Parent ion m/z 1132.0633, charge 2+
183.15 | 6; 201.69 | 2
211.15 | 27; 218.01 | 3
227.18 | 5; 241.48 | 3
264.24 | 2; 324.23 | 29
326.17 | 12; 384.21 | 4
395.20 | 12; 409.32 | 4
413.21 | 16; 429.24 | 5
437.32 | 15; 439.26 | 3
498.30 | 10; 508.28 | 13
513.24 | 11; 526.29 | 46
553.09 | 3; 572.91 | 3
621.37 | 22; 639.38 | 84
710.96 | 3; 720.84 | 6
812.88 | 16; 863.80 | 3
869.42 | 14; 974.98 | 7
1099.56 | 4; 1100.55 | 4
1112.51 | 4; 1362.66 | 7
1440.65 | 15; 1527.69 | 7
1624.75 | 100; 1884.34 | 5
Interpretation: LSDPLLPSPEDETGSLVHLED
Match confidence: 90%
Chemical formula: C98H155N23O38
Monoisotopic mass: 2262.0903 Da
Explained intensity: 85%
Protein: Protein phosphatase Slingshot homolog 1 (SSH1, Q8WYL5)
Location: 514-534
Neutral mass: 2262.112 Da
Order not shown by the fragments: L1-P4, P9-V17, H18-D21
Marked peaks:
  513.24 y4
  1440.65 y13
  720.84 y13^2
  1527.69 y14
  1624.75 y15
  812.88 y15^2
  869.42 y16^2
  413.21 b4
  526.29 b5
  639.38 b6
  395.20 b4-H2O
  508.28 b5-H2O
  621.37 b6-H2O
  498.30 a5
  183.15 int PL-CO
  211.15 int PL
  227.18 int LL
  324.23 int PLL
  326.17 int DPL
  439.26 int DPLL

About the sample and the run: Sample: Homo sapiens. Fragmentation used: HCD.